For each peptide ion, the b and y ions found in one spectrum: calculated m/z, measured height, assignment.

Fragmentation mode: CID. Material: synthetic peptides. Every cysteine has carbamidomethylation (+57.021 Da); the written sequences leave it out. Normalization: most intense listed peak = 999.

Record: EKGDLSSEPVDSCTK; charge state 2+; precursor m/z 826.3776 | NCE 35
248.160	20	y2
258.145	20	b2
408.191	30	y3
430.193	60	b4
495.223	460	y4
543.277	50	b5
610.250	150	y5
611.785	30	y11(2+)
630.309	30	b6
697.809	10	y13(2+)
709.319	20	y6
717.341	40	b7
761.856	200	y14(2+)
806.371	999	y7
846.384	140	b8
935.414	140	y8
1022.446	340	y9
1042.505	50	b10
1109.478	490	y10
1157.532	370	b11
1222.562	230	y11
1244.564	20	b12
1337.589	40	y12
1394.610	260	y13
1404.595	10	b13
1505.642	40	b14

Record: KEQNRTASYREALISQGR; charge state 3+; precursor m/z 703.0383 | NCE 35
258.145	30	b2
328.677	20	b5(2+)
337.203	10	y6(2+)
360.199	10	y3
372.722	20	y7(2+)
447.231	150	y4
458.236	20	b8(2+)
500.246	40	b4
515.294	50	y9(2+)
539.767	40	b9(2+)
560.315	150	y5
596.825	140	y10(2+)
617.818	999	b10(2+)
640.341	90	y11(2+)
656.347	80	b5
673.399	300	y6
675.860	290	y12(2+)
682.339	290	b11(2+)
717.858	70	b12(2+)
726.384	140	y13(2+)
744.436	220	y7
757.395	30	b6
774.400	150	b13(2+)
804.434	60	y14(2+)
828.432	30	b7
830.942	270	b14(2+)
861.456	50	y15(2+)
873.479	250	y8
874.458	180	b15(2+)
915.464	40	b8
925.485	50	y16(2+)
938.487	170	b16(2+)
966.998	300	b17(2+)
990.006	50	y17(2+)
1078.528	10	b9
1192.643	10	y10
1279.675	10	y11

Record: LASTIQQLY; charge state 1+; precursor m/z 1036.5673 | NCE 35
423.224	50	y3
486.292	70	b5
551.282	160	y4
614.351	110	b6
664.366	30	y5
742.409	360	b7
765.414	30	y6
852.446	70	y7
855.493	999	b8

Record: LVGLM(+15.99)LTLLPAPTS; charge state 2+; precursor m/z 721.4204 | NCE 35
304.150	100	y3
375.187	20	y4
472.240	849	y5
530.301	10	b5
585.324	190	y6
643.385	50	b6
698.408	90	y7
744.432	20	b7
799.456	40	y8
857.516	190	b8
912.540	10	y9
970.601	999	b9
1067.653	10	b10
1138.690	150	b11

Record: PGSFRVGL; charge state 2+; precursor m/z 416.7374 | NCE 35
155.081	293	b2
189.123	163	y2
242.114	76	b3
273.145	22	b5(2+)
288.192	174	y3
296.184	11	y5(2+)
322.679	228	b6(2+)
339.700	54	y6(2+)
351.190	43	b7(2+)
389.182	195	b4
444.293	130	y4
545.283	152	b5
591.361	326	y5
644.352	119	b6
678.393	999	y6
701.373	98	b7
735.415	999	y7

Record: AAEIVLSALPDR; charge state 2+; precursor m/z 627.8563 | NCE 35
272.124	70	b3
385.208	100	b4
386.222	40	y7(2+)
387.199	999	y3
484.277	170	b5
500.283	699	y4
556.819	30	y10(2+)
571.320	420	y5
592.338	20	y11(2+)
597.361	260	b6
658.352	360	y6
684.393	230	b7
755.430	390	b8
771.436	260	y7
868.514	789	b9
870.504	160	y8
965.567	20	b10
983.588	40	y9

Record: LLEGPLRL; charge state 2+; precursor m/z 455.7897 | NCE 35
227.175	480	b2
288.203	40	y2
342.706	110	y6(2+)
356.218	210	b3
390.242	240	b7(2+)
399.248	160	y7(2+)
413.239	100	b4
498.340	150	y4
555.361	380	y5
623.376	10	b6
684.404	999	y6
779.477	60	b7
797.488	50	y7

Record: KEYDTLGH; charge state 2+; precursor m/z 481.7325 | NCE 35
156.077	182	y1
213.098	242	y2
258.145	61	b2
326.182	91	y3
353.164	30	y6(2+)
404.198	272	b7(2+)
421.208	91	b3
427.230	636	y4
536.235	272	b4
542.257	91	y5
705.320	666	y6
750.367	121	b6
807.388	333	b7
834.363	999	y7

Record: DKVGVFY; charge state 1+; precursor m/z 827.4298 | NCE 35
244.129	50	b2
329.150	130	y2
343.198	160	b3
400.219	170	b4
428.218	20	y3
485.239	20	y4
499.287	979	b5
584.308	160	y5
646.356	999	b6
712.403	220	y6

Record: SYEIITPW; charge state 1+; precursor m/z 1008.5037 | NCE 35
302.150	30	y2
380.145	20	b3
403.198	70	y3
493.229	70	b4
516.282	20	y4
606.313	120	b5
629.366	30	y5
707.361	999	b6
758.408	10	y6
804.414	40	b7
921.472	10	y7